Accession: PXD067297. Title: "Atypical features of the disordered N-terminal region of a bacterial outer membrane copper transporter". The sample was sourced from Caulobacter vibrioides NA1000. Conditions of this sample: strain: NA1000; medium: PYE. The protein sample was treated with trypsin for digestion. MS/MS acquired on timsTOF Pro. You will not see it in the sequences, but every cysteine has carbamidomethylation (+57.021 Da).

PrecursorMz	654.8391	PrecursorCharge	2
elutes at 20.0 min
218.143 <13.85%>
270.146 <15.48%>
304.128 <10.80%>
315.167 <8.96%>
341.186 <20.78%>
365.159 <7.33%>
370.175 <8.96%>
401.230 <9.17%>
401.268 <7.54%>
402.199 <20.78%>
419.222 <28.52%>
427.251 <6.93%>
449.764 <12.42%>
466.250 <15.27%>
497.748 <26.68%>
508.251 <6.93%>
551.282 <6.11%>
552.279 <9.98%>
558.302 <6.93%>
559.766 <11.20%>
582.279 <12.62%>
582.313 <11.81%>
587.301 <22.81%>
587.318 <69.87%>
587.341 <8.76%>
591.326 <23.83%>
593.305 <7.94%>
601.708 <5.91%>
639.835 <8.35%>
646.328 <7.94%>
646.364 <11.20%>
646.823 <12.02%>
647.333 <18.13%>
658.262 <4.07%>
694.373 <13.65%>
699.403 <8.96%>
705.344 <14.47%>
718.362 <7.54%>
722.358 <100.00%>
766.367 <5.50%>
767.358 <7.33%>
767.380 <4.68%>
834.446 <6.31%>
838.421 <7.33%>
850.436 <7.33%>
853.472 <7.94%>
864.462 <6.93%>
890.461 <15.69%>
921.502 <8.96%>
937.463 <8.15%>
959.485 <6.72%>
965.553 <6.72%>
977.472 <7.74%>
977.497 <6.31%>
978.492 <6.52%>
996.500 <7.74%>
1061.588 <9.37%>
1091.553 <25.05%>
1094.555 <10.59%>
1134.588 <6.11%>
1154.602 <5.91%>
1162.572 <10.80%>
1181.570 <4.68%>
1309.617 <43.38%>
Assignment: RSALYMPASNAK (99%)
Formula: C56H93N17O17S | Error: -1.5 ppm | Matched intensity: 44% | Bond coverage: 6 of 11 | Protein: Citrate lyase beta chain/citryl-CoA lyase subunit (CCNA_03774, A0A0H3CCF9) | Species: Caulobacter vibrioides | Stretches of unproven order: R1-A3, L4-Y5, P7-A8, N10-A11
Fragment ions: [(722.36, "b6"), (587.32, "y6"), (419.22, "y4"), (497.75, "y9++"), (591.33, "b5"), (402.20, "y4-NH3"), (890.46, "b8"), (705.34, "b6-NH3"), (694.37, "a6"), (1162.57, "b11"), (315.17, "y3-NH3"), (370.18, "internal PASN"), (646.33, "precursor-NH3++"), (977.47, "y9-NH3"), (718.36, "y7"), (959.49, "b9-H2O"), (978.49, "b9 isotope"), (977.50, "b9")]